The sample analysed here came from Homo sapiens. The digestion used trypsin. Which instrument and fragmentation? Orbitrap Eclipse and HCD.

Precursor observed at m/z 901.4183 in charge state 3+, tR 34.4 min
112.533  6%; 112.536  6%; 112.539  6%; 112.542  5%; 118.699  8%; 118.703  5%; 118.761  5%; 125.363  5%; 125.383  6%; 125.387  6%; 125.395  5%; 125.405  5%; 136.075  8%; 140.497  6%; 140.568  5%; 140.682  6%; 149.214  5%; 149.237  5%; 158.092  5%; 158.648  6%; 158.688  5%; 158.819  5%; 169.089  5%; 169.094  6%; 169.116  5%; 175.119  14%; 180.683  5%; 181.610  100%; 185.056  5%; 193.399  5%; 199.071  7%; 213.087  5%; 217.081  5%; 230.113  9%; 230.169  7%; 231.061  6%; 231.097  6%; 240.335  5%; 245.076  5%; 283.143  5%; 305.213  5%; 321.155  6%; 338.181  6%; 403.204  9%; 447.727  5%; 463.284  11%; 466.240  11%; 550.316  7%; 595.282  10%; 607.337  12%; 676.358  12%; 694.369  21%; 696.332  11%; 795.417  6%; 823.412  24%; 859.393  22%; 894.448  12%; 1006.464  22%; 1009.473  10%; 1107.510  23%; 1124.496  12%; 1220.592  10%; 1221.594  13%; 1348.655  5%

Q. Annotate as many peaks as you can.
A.
175.119  y1 +R
338.181  y2 +Y
466.240  y3 +Q
595.282  y4 +E
696.332  y5 +T
859.393  y6 +Y
1006.464  y7 +F
1107.510  y8 +T
1220.592  y9 +L
1348.655  y10 +Q
463.284  b2 +[TMTpro]-GT
550.316  b3 +S
607.337  b4 +G
694.369  b5 +S
823.412  b6 +E
894.448  b7 +A
1009.473  b8 +D
1124.496  b9 +D
158.092  y1-NH3
321.155  y2-NH3
676.358  b5-H2O
795.417  a6
199.071  internal SE-H2O
213.087  internal ET-H2O
217.081  internal SE
230.113  internal TQ
231.061  internal DD
231.097  internal ET
245.076  internal DE
136.075  immonium Y
305.213  tag ion
1221.594  y9 13C

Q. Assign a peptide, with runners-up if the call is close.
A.
  [TMTpro]-GTSGSEADDETQLTFYTEQYR [very high, 99%]

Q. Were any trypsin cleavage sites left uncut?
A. No.

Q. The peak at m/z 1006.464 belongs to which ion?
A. Peak at m/z 1006.464, assigned y7: the last 7 residues (FYTEQYR), charge 1+.

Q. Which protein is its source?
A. Astrotactin-2 (ASTN2, O75129), residues 399 to 419.

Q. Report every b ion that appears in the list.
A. b2, b3, b4, b5, b6, b7, b8 and b9.